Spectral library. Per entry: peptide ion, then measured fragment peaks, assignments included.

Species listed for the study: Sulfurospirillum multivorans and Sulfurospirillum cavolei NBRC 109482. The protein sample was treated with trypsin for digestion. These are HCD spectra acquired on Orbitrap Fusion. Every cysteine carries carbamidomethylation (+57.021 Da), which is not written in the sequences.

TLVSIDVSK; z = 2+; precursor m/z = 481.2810
110.071 Th, 7
120.081 Th, 7
129.102 Th, 19 (y1-H2O)
130.086 Th, 8 (y1-NH3)
136.076 Th, 26
141.102 Th, 3
143.118 Th, 5
147.113 Th, 13 (y1)
157.134 Th, 5
159.113 Th, 2 (internal VS-CO)
169.097 Th, 3 (internal VS-H2O)
169.134 Th, 2
171.076 Th, 6
171.113 Th, 3
173.128 Th, 8 (internal SI-CO)
173.455 Th, 4
175.119 Th, 5
185.129 Th, 3
185.165 Th, 7 (internal LV-CO)
187.108 Th, 7 (internal VS)
187.144 Th, 100 (a2)
189.087 Th, 2
197.128 Th, 3 (b2-H2O)
201.123 Th, 7 (internal SI)
213.160 Th, 2 (internal LV)
215.139 Th, 37 (b2)
216.134 Th, 3 (y2-H2O)
217.082 Th, 5
219.080 Th, 3
228.134 Th, 3
234.145 Th, 15 (y2)
237.135 Th, 4
246.181 Th, 5
251.150 Th, 2
272.171 Th, 3
291.192 Th, 5
316.150 Th, 8 (internal SID)
333.213 Th, 9 (y3)
344.145 Th, 3
371.157 Th, 3
381.215 Th, 16
383.193 Th, 2
389.168 Th, 5
415.219 Th, 13 (internal VSID)
448.240 Th, 8 (y4)
476.235 Th, 3
484.324 Th, 4
486.293 Th, 2
502.251 Th, 3
539.295 Th, 3
561.325 Th, 6 (y5)
579.289 Th, 8
581.378 Th, 16
589.320 Th, 3
593.333 Th, 5
648.357 Th, 31 (y6)
650.327 Th, 4
660.357 Th, 5
664.371 Th, 6
729.415 Th, 3 (y7-H2O)
744.442 Th, 3
747.425 Th, 52 (y7)
761.423 Th, 8
791.398 Th, 4
Assignment confidence: near certain, 99%

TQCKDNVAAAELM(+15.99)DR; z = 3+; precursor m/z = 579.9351
110.071 Th, 17
129.102 Th, 50
136.076 Th, 8
143.082 Th, 20 (internal AA)
147.113 Th, 16
173.092 Th, 8 (internal AE-CO)
173.452 Th, 9
175.119 Th, 32 (y1)
195.077 Th, 16
201.087 Th, 12 (internal AE)
212.103 Th, 8 (b2-H2O)
226.155 Th, 10
230.114 Th, 54 (b2)
230.150 Th, 9
239.114 Th, 21
244.166 Th, 87
289.133 Th, 9 (internal CK)
290.146 Th, 12 (y2)
365.645 Th, 10 (b6-NH3(2+))
373.183 Th, 8 (y3-CH4SO)
374.158 Th, 17 (b6(2+))
390.144 Th, 12 (b3)
401.181 Th, 14
409.695 Th, 56
414.271 Th, 72
415.179 Th, 10 (b7-NH3(2+))
423.693 Th, 20 (b7(2+))
436.700 Th, 15
437.182 Th, 25 (y3)
445.213 Th, 28
450.697 Th, 8 (b8-NH3(2+))
459.211 Th, 19 (b8(2+))
480.732 Th, 9
486.267 Th, 27 (y4-CH4SO)
494.730 Th, 10 (b9(2+))
518.203 Th, 8 (internal CKDN)
538.299 Th, 20
547.304 Th, 28
550.266 Th, 58 (y4)
571.288 Th, 15
589.277 Th, 20
615.311 Th, 32 (y5-CH4SO)
617.272 Th, 11
654.358 Th, 9
660.314 Th, 8
679.309 Th, 63 (y5)
686.348 Th, 55 (y6-CH4SO)
688.310 Th, 11
728.304 Th, 16
746.315 Th, 37
747.310 Th, 46 (b6)
750.346 Th, 81 (y6)
754.846 Th, 8 (y13(2+))
757.385 Th, 90 (y7-CH4SO)
815.434 Th, 9
818.348 Th, 11
821.383 Th, 100 (y7)
828.422 Th, 48 (y8-CH4SO)
846.379 Th, 20 (b7)
850.443 Th, 8
892.421 Th, 51 (y8)
898.411 Th, 9
917.415 Th, 9 (b8)
928.519 Th, 23
Assignment confidence: near certain, 99%

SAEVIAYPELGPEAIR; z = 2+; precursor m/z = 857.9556
109.171 Th, 2
131.082 Th, 6 (a2)
136.076 Th, 4 (Y immonium)
159.076 Th, 19 (b2)
173.451 Th, 3
175.119 Th, 5 (y1)
183.113 Th, 2
185.165 Th, 8
201.087 Th, 3
201.123 Th, 3
213.160 Th, 5
227.103 Th, 3
229.118 Th, 5
270.108 Th, 2 (b3-H2O)
284.197 Th, 3 (internal VIA)
288.119 Th, 45 (b3)
300.155 Th, 4 (internal AEV)
359.156 Th, 4
359.192 Th, 9 (a4)
359.240 Th, 4 (y3)
369.177 Th, 5 (b4-H2O)
387.187 Th, 31 (b4)
401.203 Th, 3
413.239 Th, 2 (internal AEVI)
440.214 Th, 4
454.230 Th, 2
458.225 Th, 8
461.273 Th, 2
472.240 Th, 3
472.277 Th, 3 (a5)
482.261 Th, 5 (b5-H2O)
491.773 Th, 3
500.272 Th, 8 (b5)
522.220 Th, 2
526.288 Th, 2
544.318 Th, 2
553.298 Th, 5 (b6-H2O)
571.309 Th, 8 (b6)
585.336 Th, 3 (y5)
590.315 Th, 2
621.289 Th, 4
636.308 Th, 2
642.358 Th, 8 (y6)
735.376 Th, 2
755.442 Th, 6 (y7)
756.445 Th, 7
804.448 Th, 4
885.487 Th, 3
917.531 Th, 5
965.513 Th, 2
981.537 Th, 47 (y9)
982.540 Th, 100
1030.615 Th, 2
1144.601 Th, 12 (y10)
1145.603 Th, 33
1146.606 Th, 38
1215.637 Th, 12 (y11)
1216.640 Th, 36
1217.644 Th, 47
1328.723 Th, 3 (y12)
1329.725 Th, 12
1330.728 Th, 24
1429.797 Th, 2
1504.742 Th, 3
Assignment confidence: near certain, 99%